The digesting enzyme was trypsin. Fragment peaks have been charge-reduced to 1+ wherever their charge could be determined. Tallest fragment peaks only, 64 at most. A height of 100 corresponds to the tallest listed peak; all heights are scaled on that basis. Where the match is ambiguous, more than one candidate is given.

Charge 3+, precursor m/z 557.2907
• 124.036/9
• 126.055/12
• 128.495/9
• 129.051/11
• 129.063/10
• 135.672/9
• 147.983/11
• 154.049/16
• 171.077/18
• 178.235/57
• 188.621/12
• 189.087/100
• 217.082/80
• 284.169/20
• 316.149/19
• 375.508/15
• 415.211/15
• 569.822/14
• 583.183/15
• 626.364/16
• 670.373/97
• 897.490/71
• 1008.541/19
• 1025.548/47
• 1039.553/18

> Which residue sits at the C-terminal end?
K, lysine.

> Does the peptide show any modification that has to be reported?
No, none to report.

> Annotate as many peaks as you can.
{"284.169": "y2 +HK", "415.211": "y3 +M", "670.373": "y6 +LAA", "897.490": "y8 +NI", "1025.548": "y9 +Q", "569.822": "y10 2+ +L", "626.364": "y11 2+ +I", "217.082": "b2 +SE", "1008.541": "y9-NH3", "189.087": "a2", "316.149": "int. SDI"}

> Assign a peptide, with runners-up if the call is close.
1. SESDILQNILAAMHK (0.99)